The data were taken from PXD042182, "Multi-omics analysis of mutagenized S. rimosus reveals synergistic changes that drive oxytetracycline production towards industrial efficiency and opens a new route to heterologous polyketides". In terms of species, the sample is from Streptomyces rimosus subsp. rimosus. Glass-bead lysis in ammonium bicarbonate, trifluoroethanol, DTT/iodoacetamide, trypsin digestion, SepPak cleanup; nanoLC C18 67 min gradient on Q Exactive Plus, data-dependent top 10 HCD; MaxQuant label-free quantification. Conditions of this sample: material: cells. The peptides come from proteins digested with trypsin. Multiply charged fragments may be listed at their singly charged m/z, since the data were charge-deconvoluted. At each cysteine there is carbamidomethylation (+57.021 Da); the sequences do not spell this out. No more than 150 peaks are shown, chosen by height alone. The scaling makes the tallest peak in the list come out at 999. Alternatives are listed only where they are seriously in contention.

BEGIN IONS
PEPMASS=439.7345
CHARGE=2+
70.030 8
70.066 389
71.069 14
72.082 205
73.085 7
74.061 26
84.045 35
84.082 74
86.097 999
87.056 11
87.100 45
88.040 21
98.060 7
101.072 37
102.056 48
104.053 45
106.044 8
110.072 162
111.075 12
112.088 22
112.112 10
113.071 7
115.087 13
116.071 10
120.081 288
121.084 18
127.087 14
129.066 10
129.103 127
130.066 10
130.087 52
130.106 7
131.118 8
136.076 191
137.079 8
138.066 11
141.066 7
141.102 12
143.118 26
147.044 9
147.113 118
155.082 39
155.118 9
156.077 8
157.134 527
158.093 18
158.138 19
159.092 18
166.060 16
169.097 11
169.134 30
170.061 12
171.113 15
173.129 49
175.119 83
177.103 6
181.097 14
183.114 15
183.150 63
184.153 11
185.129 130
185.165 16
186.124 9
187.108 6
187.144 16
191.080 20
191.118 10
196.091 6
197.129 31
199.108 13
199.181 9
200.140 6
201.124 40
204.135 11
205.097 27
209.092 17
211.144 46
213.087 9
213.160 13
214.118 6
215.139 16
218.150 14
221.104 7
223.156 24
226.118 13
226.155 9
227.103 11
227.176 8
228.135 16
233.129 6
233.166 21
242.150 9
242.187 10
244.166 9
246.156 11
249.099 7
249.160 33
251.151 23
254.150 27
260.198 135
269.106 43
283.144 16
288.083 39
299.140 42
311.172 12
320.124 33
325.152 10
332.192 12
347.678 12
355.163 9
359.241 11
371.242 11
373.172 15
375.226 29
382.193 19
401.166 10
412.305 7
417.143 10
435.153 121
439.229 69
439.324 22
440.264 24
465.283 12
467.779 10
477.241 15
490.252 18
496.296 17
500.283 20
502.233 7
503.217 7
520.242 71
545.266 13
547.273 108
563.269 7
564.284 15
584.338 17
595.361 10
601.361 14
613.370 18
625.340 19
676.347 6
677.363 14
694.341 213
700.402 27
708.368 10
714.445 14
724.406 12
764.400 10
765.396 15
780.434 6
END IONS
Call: ALFGDDIK, firm, 99%
Elemental formula: C40H63N9O13
Calculated monoisotopic mass: 877.4545 Da
Precursor error: -0.1 ppm
Backbone bonds with an ion: 6 of 7
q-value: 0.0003
Taxon: Streptomyces rimosus
Precursor neutral mass: 877.454 Da
What each peak is:
* 84.082 = K-NH3 immonium
* 86.097 = L/I immonium
* 87.100 = L/I immonium iso1
* 88.040 = D immonium
* 120.081 = F immonium
* 121.084 = F immonium iso1
* 129.103 = y1-H2O
* 130.087 = y1-NH3
* 130.106 = y1-H2O iso1
* 147.113 = y1
* 157.134 = a2
* 158.138 = a2 iso1
* 177.103 = int. FG-CO
* 185.129 = b2
* 205.097 = int. FG
* 242.187 = y2-H2O
* 260.198 = y2
* 288.083 = int. GDD
* 320.124 = int. FGD
* 347.678 = y6(2+)
* 375.226 = y3
* 401.166 = int. GDDI
* 435.153 = int. FGDD
* 490.252 = y4
* 547.273 = y5
* 694.341 = y6